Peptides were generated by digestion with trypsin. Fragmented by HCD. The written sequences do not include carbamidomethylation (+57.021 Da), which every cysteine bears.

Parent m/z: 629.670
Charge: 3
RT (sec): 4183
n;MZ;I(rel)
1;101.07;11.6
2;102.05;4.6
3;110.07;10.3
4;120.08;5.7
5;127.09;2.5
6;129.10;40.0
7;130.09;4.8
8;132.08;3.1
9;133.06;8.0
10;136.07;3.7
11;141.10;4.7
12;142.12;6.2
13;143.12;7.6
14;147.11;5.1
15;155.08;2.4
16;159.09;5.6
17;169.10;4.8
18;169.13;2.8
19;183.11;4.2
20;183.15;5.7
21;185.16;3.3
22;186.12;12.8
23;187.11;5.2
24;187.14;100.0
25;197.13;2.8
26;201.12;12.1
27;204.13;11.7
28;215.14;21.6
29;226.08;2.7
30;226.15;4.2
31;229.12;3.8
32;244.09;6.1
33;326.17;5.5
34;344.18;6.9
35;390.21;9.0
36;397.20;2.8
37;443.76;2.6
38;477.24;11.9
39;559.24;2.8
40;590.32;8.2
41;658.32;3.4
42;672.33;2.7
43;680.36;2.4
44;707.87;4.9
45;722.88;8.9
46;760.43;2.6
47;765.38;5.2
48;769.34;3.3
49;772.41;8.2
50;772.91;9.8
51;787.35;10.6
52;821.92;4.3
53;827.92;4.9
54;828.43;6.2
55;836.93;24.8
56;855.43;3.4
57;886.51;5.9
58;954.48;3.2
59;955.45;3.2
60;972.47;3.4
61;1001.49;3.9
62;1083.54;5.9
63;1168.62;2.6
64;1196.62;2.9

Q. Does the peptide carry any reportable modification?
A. The answer is no.

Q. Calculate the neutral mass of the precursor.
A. By the relation M = (m/z − 1.00728) × 3, M is 1885.988 Da.

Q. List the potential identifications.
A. TIEVSAERDPAKLSWGK
Estimated confidence: firm, 99%

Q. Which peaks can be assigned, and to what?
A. immonium E at 102.05, y1-H2O at 129.10, y1-NH3 at 130.09, PA-CO internal at 141.10, y1 at 147.11, immonium W at 159.09, PA internal at 169.10, LS-H2O internal at 183.11, y2-H2O at 186.12, y2-NH3 at 187.11, a2 at 187.14, b2-H2O at 197.13, LS internal at 201.12, y2 at 204.13, b2 at 215.14, EV internal at 229.12, b3-H2O at 326.17, b3 at 344.18, y3 at 390.21, y8^2 at 443.76, y4 at 477.24, y5 at 590.32, y13^2 at 722.88, y14^2 at 772.41, y14^2+i at 772.91, y15-H2O^2 at 827.92, y15-H2O^2+i at 828.43, y15^2 at 836.93, y8 at 886.51, b9 at 1001.49

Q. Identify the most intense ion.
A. It is a2 at m/z 187.14: the first 2 residues (TI), charge 1+, minus CO.

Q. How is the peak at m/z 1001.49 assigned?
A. The peak at m/z 1001.49 belongs to b9, i.e. the first 9 residues (TIEVSAERD), charge 1+.

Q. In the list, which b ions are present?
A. b2, b3 and b9.

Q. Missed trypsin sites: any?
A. Cleavage did not occur after R8 and K12; the total is 2.